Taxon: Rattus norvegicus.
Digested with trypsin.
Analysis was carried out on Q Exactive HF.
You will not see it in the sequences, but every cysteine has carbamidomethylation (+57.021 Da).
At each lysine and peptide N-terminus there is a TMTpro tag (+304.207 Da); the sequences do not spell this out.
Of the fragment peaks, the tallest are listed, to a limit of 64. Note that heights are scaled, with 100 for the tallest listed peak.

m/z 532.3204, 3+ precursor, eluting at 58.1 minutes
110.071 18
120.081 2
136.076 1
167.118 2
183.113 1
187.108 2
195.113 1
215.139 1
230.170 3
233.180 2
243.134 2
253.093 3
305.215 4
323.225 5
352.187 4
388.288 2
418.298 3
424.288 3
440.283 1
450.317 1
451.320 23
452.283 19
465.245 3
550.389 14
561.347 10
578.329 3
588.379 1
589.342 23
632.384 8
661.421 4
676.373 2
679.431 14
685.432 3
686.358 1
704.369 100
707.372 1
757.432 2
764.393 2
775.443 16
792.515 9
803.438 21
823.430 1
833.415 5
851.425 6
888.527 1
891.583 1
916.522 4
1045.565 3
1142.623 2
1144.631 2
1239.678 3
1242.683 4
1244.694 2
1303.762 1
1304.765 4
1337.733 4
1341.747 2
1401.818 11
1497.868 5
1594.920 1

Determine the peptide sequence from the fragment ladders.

With a charge of 3+, the precursor at m/z 532.3204 amounts to 1593.939 Da as a neutral molecule.

y ladder, starting at 19.018 for water plus a proton, read from the C-terminus:
y1 451.320: +432.302 = K(+304.21)
y2 550.389: +99.069 = V
y3 679.431: +129.042 = E
y4 792.515: +113.084 = L/I
y5 891.583: +99.068 = V
From the final y ion to the full peptide (MH+): 703.36 = an unresolved gap

b ions in order from the N-terminus, measured from a proton (1.007):
b1 452.283: +451.276 = F with the terminal +304.21
b2 589.342: +137.059 = H
b3 704.369: +115.027 = D
b4 803.438: +99.069 = V
b5 916.522: +113.084 = L/I
b6 1045.565: +129.043 = E
b7 1144.631: +99.066 = V
Remaining mass between the last b ion and MH+ - H2O: 432.31 = K(+304.21)

matched_peptide = FHDVLEVK; calculated_mass = 1593.938 Da. Caveat: nothing in these steps tells L from I.

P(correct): 99%
Peak labels: 110.071 -> imm H; 120.081 -> imm F; 215.139 -> internal LE-CO; 243.134 -> internal LE; 253.093 -> internal HD; 305.215 -> intact tag; 424.288 -> a(1); 451.320 -> y(1); 452.283 -> b(1); 465.245 -> internal HDVL; 550.389 -> y(2); 561.347 -> a(2); 589.342 -> b(2); 661.421 -> y(3)-H2O; 676.373 -> a(3); 679.431 -> y(3); 686.358 -> b(3)-H2O; 704.369 -> b(3); 775.443 -> a(4); 792.515 -> y(4); 803.438 -> b(4); 888.527 -> a(5); 891.583 -> y(5); 916.522 -> b(5); 1045.565 -> b(6); 1144.631 -> b(7)